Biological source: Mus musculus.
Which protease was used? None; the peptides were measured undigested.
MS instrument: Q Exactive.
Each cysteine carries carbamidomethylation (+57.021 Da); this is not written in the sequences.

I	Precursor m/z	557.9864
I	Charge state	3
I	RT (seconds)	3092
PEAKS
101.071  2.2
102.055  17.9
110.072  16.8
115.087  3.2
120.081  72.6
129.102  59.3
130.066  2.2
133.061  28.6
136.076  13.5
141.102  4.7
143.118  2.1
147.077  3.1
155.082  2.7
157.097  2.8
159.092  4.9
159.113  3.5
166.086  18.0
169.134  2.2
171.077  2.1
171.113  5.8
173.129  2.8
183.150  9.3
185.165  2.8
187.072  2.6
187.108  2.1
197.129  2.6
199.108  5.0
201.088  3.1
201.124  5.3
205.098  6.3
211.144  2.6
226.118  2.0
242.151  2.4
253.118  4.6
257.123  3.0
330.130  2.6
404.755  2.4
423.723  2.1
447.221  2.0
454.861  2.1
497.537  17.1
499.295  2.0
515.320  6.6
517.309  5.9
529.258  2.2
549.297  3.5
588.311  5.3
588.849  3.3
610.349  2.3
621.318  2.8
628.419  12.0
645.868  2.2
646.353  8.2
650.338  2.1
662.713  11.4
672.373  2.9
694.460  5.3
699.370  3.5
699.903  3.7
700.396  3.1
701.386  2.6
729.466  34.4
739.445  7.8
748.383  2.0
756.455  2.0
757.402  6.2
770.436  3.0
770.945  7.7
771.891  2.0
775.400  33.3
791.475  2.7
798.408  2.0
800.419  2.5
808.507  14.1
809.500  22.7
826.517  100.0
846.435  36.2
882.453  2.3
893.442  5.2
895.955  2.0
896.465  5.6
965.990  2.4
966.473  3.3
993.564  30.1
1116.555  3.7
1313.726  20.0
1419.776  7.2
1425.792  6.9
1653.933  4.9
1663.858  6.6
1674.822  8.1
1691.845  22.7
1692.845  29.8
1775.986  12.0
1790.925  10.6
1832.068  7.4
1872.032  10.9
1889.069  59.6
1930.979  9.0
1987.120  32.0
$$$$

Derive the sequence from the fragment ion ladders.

The neutral mass of the precursor (m/z 557.9864, 3+) is 1670.937 Da.

Here is the y series, read from the C-terminus and starting from water plus a proton (19.018):
y1 133.061: +114.043 = N
y ion 515.320: +382.259 = residues left unassigned
y ion 628.419: +113.099 = L/I
y ion 729.466: +101.047 = T
y ion 826.517: +97.051 = P
Whole peptide (MH+) minus the last y ion: 845.43 = residues left unassigned

Series: b; read from: N-terminus; start: a proton (1.007):
b2 205.098: +204.091 = a gap, perhaps F + G
b ion 517.309: +312.211 = maybe R + R
b ion 646.353: +129.044 = E
b ion 775.400: +129.047 = E
b ion 846.435: +71.035 = A
b ion 1313.726: +467.291 = residues left unassigned
Whole peptide (MH+, less water) minus the last b ion: 340.21 = residues left unassigned

Given the precursor mass, the b ion at 1313.726 and the y ion at 515.320 break bonds that are 156.09 apart: R
Given the precursor mass, the b ion at 1313.726 and the y ion at 133.061 break bonds that are 226.16 apart: maybe L/I + L/I

From these steps alone: <gap 204.091><gap 312.211>EEAPTLR<gap 226.16>N. L is written for L/I.

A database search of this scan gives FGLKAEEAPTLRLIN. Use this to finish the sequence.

- FG: calculated 204.090, observed 204.091
- LKA: calculated 312.216, observed 312.211
- LI: calculated 226.168, observed 226.16
Peptide mass: 1670.936 Da (calculated).

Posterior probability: 0.99
Marked peaks:
imm(E) 102.055
imm(F) 120.081
y(1) 133.061
internal GL-CO 143.118
internal GL 171.113
internal PT 199.108
internal AE 201.088
b(2) 205.098
internal AEE 330.130
y(7)-H2O²⁺ 404.755
b(8)²⁺ 423.723
b(5)-H2O 499.295
y(4) 515.320
b(5) 517.309
y(5) 628.419
b(6) 646.353
internal PTLRLI 694.460
y(6) 729.466
b(7)-H2O 757.402
b(14)²⁺ 770.436
b(7) 775.400
y(7)-H2O 808.507
y(7)-NH3 809.500
y(7) 826.517
b(8) 846.435
b(12) 1313.726